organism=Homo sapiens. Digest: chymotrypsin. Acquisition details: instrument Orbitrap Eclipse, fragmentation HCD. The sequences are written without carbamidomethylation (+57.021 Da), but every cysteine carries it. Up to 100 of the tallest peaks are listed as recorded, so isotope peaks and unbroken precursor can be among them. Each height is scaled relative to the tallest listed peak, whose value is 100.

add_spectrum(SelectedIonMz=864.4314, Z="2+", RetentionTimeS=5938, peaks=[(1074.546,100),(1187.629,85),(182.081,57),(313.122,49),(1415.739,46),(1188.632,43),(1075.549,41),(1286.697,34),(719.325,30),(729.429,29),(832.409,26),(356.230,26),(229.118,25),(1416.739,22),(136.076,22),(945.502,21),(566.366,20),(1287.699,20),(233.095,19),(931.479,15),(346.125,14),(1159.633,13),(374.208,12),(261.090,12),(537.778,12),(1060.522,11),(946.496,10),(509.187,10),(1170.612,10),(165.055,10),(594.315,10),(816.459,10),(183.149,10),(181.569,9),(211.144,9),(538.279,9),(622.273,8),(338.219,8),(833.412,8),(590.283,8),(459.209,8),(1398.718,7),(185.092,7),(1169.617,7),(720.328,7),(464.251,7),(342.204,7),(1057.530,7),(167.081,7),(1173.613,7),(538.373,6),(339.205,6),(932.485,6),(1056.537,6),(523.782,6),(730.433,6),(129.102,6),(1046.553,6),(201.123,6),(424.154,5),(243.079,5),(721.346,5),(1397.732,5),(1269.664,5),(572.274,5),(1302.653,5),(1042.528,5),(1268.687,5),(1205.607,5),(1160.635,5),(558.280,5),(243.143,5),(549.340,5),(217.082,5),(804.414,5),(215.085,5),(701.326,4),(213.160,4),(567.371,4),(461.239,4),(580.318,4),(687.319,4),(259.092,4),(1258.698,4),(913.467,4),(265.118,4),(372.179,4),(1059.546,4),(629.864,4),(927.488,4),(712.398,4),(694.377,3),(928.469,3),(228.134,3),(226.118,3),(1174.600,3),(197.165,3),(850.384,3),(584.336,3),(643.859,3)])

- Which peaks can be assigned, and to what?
  m/z 182.081: y1
m/z 313.122: y2
m/z 243.143: b2
m/z 356.230: b3
m/z 566.366: b5
m/z 729.429: b6
m/z 816.459: b7
m/z 945.502: b8
m/z 1074.546: b9
m/z 537.778: b9^2
m/z 1187.629: b10
m/z 594.315: b10^2
m/z 1286.697: b11
m/z 643.859: b11^2
m/z 1415.739: b12
m/z 424.154: y3-H2O
m/z 226.118: b2-NH3
m/z 338.219: b3-H2O
m/z 339.205: b3-NH3
m/z 549.340: b5-NH3
m/z 712.398: b6-NH3
m/z 927.488: b8-H2O
m/z 928.469: b8-NH3
m/z 464.251: b8-H2O^2
m/z 1056.537: b9-H2O
m/z 1057.530: b9-NH3
m/z 1169.617: b10-H2O
m/z 1170.612: b10-NH3
m/z 1268.687: b11-H2O
m/z 1269.664: b11-NH3
m/z 1397.732: b12-H2O
m/z 1398.718: b12-NH3
m/z 538.373: a5
m/z 1046.553: a9
m/z 1159.633: a10
m/z 1258.698: a11
m/z 183.149: internal LP-CO
m/z 201.123: internal VE-CO
m/z 211.144: internal LP
m/z 213.160: internal IV
m/z 217.082: internal SE
m/z 228.134: internal NL
m/z 229.118: internal VE
m/z 233.095: internal EM-CO
m/z 243.079: internal EM-H2O
m/z 259.092: internal EE
m/z 261.090: internal EM
m/z 342.204: internal EIV
m/z 346.125: internal SEE
m/z 372.179: internal EEI
m/z 374.208: internal PIY
m/z 459.209: internal SEEI
m/z 461.239: internal PIYS
m/z 509.187: internal YSEE
m/z 590.283: internal PIYSE
m/z 719.325: internal PIYSEE
m/z 136.076: imm Y
m/z 538.279: b9^2+i
m/z 567.371: b5+i
m/z 720.328: internal PIYSEE+i
m/z 730.433: b6+i
m/z 1075.549: b9+i
m/z 1160.635: a10+i
m/z 1188.632: b10+i
m/z 1287.699: b11+i
m/z 1416.739: b12+i

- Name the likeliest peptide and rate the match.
  KNLPIYSEEIVEMY 99%

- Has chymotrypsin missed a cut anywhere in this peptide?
  Number missed: 1, directly after Y6.

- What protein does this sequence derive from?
  Myosin-9 (MYH9, P35579), residues 125 to 138.

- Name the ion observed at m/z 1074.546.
  The ion b9 gives the peak at m/z 1074.546; it corresponds to the first 9 residues (KNLPIYSEE), charge 1+.

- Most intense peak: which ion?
  The ion b9 accounts for m/z 1074.546: the first 9 residues (KNLPIYSEE), charge 1+.